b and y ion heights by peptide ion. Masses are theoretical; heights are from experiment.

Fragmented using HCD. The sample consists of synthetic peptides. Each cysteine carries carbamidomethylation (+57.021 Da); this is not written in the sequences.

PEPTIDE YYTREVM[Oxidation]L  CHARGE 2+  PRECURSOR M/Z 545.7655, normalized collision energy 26
- 132.102 [14] y1
- 279.137 [31] y2
- 327.134 [20] b2
- 406.701 [11] b6^2
- 480.218 [23] b7^2
- 663.349 [7] y5
- 713.325 [9] b5
- 764.397 [100] y6
- 812.394 [58] b6
- 927.460 [30] y7
- 959.429 [25] b7

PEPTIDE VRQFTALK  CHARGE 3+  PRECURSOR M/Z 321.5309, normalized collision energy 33
- 147.113 [100] y1
- 192.621 [3] b3^2
- 256.177 [62] b2
- 260.197 [46] y2
- 331.234 [30] y3
- 384.235 [54] b3
- 432.282 [13] y4
- 531.304 [15] b4
- 632.352 [1] b5

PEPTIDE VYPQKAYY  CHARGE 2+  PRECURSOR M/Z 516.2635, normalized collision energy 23
- 182.081 [6] y1
- 263.139 [34] b2
- 345.145 [1] y2
- 385.198 [99] y6^2
- 466.729 [7] y7^2
- 544.277 [2] y4
- 672.335 [2] y5
- 687.382 [1] b6
- 769.388 [100] y6
- 850.446 [4] b7
- 932.451 [2] y7

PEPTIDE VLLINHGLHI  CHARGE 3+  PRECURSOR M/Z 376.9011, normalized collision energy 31
- 132.102 [26] y1
- 213.160 [31] b2
- 269.161 [70] y2
- 288.666 [18] y5^2
- 345.688 [44] y6^2
- 382.245 [17] y3
- 402.230 [57] y7^2
- 439.266 [48] y4
- 458.772 [74] y8^2
- 515.314 [15] y9^2
- 576.325 [45] y5
- 690.368 [100] y6
- 803.452 [47] y7

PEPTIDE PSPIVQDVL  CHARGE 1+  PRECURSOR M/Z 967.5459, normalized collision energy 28
- 185.092 [5] b2
- 282.145 [2] b3
- 395.229 [7] b4
- 474.256 [19] y4
- 494.297 [45] b5
- 622.356 [43] b6
- 737.383 [92] b7
- 836.451 [100] b8